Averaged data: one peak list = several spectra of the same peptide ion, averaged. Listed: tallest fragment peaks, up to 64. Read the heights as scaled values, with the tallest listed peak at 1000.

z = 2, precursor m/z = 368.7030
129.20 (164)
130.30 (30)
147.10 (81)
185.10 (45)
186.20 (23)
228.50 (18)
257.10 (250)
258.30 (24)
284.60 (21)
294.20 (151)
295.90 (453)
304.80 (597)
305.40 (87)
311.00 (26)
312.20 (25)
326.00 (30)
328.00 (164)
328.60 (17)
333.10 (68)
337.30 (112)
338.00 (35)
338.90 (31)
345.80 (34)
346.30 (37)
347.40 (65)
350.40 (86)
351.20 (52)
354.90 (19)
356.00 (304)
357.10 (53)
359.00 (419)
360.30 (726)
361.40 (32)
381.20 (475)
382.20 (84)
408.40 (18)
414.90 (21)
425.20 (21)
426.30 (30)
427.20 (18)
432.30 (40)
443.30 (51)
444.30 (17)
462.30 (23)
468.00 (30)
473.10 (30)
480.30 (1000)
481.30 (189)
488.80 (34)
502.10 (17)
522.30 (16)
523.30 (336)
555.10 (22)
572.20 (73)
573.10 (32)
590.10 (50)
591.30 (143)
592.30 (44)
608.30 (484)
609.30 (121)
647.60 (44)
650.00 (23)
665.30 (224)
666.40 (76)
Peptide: AGQVSFK - almost certain
PTMs: none
Theoretical neutral mass: 735.3915 Da
Cleavages seen: 6 of 6
Order not shown by the fragments: none
Peak assignments: 147.10 is y1+, 257.10 is b3+, 294.20 is y2+, 304.80 is y5++, 381.20 is y3+, 382.20 is y3+ isotope, 425.20 is b5-H2O+, 443.30 is b5+, 444.30 is b5+ isotope, 462.30 is y4-H2O+, 480.30 is y4+, 481.30 is y4+ isotope, 572.20 is b6-H2O+, 573.10 is b6-H2O+ isotope, 591.30 is y5-NH3+, 592.30 is y5-NH3+ isotope, 608.30 is y5+, 609.30 is y5+ isotope, 665.30 is y6+, 666.40 is y6+ isotope

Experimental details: Species: Escherichia coli. Fragmentation was carried out by CID. MS2 resolution: low (0.5 m/z tolerance).